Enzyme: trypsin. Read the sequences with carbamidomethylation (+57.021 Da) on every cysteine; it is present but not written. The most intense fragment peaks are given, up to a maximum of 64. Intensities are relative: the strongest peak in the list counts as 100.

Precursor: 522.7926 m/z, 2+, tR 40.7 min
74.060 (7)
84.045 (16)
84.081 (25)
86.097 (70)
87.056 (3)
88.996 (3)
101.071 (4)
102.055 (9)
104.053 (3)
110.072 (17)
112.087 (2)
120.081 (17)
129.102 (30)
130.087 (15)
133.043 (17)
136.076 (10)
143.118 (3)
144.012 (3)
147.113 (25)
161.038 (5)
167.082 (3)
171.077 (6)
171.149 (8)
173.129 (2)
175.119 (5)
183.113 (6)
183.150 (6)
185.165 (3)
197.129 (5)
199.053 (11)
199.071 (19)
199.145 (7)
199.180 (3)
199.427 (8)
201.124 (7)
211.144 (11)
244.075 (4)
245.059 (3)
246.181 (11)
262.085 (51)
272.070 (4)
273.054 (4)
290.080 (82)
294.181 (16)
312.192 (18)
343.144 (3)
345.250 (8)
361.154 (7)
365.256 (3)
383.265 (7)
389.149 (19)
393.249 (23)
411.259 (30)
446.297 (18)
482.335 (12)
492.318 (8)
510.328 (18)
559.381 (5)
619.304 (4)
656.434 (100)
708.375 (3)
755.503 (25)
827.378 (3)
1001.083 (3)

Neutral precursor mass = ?
Result 1043.571 Da; calc: (m/z − 1.00728) × 2.

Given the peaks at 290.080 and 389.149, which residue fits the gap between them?
Measured gap 99.069 versus residue mass 99.068: a match to valine (V).

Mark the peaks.
147.113 y1, 246.181 y2, 345.250 y3, 446.297 y4, 559.381 y5, 656.434 y6, 755.503 y7, 290.080 b2, 389.149 b3, 129.102 y1-H2O, 130.087 y1-NH3, 272.070 b2-H2O, 133.043 a1, 262.085 a2, 361.154 a3, 171.149 internal VV-CO, 173.129 internal TV-CO, 183.113 internal TV-H2O, 183.150 internal PL-CO, 197.129 internal VP, 199.145 internal VV, 201.124 internal TV, 211.144 internal PL, 294.181 internal PLT-H2O, 312.192 internal PLT, 411.259 internal VPLT, 510.328 internal PLTVV, 74.060 immonium T, 84.045 immonium E-H2O, 84.081 immonium K-NH3, 86.097 immonium L/I, 102.055 immonium E

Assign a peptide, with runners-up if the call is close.
CEVPLTVVK
Estimated confidence: 0.99

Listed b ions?
b2 and b3.

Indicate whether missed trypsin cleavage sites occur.
None were missed.